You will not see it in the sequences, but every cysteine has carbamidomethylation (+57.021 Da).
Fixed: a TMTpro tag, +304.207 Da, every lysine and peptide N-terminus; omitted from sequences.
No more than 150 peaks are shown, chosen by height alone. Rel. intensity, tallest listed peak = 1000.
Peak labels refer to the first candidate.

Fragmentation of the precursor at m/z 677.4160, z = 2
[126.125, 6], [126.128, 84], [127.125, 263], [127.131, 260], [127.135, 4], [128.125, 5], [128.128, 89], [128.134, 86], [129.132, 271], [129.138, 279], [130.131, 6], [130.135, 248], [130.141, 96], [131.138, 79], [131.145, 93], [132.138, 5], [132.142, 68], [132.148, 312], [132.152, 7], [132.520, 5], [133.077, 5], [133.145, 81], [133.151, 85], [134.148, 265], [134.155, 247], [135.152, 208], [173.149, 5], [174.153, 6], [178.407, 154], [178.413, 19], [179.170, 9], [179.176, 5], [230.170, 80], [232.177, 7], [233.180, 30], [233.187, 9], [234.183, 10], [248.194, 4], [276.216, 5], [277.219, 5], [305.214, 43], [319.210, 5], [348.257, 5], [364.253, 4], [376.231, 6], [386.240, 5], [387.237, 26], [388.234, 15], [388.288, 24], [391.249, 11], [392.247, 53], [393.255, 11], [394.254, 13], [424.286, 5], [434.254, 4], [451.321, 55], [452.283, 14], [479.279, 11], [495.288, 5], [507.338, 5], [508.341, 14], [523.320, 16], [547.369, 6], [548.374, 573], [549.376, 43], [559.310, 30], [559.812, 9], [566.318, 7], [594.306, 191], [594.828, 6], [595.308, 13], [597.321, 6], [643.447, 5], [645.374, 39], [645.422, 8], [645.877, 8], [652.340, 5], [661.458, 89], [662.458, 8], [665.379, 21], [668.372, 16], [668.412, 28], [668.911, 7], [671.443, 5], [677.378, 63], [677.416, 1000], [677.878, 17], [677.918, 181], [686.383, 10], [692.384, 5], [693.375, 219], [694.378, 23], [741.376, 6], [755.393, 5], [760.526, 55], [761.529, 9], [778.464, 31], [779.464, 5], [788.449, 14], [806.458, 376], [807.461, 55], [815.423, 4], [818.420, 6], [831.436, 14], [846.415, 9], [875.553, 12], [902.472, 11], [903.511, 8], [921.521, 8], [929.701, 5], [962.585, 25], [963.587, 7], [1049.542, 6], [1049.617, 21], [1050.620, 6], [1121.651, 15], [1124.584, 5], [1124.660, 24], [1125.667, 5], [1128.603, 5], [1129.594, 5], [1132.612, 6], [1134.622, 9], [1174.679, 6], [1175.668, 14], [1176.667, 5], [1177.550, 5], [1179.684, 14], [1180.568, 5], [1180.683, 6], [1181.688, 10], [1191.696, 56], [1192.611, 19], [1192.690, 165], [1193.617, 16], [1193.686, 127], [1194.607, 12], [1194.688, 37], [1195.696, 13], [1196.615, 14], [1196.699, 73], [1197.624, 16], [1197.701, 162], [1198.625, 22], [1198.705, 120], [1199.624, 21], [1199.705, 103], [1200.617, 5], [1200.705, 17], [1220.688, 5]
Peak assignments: 451.321 y1, 548.374 y2, 661.458 y3, 760.526 y4, 875.553 y5, 962.585 y6, 392.247 b1, 479.279 b2, 594.306 b3, 693.375 b4, 806.458 b5, 903.511 b6, 643.447 y3-H2O, 788.449 b5-H2O, 364.253 a1, 665.379 a4, 778.464 a5, 668.412 p-H2O++, 677.416 p++, 305.214 cleaved tag, 126.125 tag reporter, 126.128 tag reporter, 127.125 tag reporter, 127.131 tag reporter, 127.135 tag reporter, 128.125 tag reporter, 128.128 tag reporter, 128.134 tag reporter, 129.132 tag reporter, 129.138 tag reporter, 130.131 tag reporter, 130.135 tag reporter, 130.141 tag reporter, 131.138 tag reporter, 131.145 tag reporter, 132.138 tag reporter, 132.142 tag reporter, 132.148 tag reporter, 132.152 tag reporter, 133.145 tag reporter, 133.151 tag reporter, 134.148 tag reporter, 134.155 tag reporter, 135.152 tag reporter, 549.376 y2 isotope, 595.308 b3 isotope, 662.458 y3 isotope, 668.911 p-H2O++ isotope, 677.918 p++ isotope, 694.378 b4 isotope, 761.529 y4 isotope, 779.464 a5 isotope, 807.461 b5 isotope, 963.587 y6 isotope
Putative peptide: SSDVLPK - 99%
PTMs: only the fixed ones; Error: +1.0 ppm; Precursor neutral mass: 1352.817 Da; Cleavage: one end was not made by the enzyme; Stretches of unproven order: none

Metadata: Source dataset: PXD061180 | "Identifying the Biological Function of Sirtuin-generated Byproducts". The sample originates from Homo sapiens. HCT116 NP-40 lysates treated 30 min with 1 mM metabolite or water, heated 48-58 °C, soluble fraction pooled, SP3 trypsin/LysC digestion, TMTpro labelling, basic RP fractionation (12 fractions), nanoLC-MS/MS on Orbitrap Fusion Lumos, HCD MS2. The peptides result from digestion with trypsin. Measured on Orbitrap Fusion Lumos (HCD).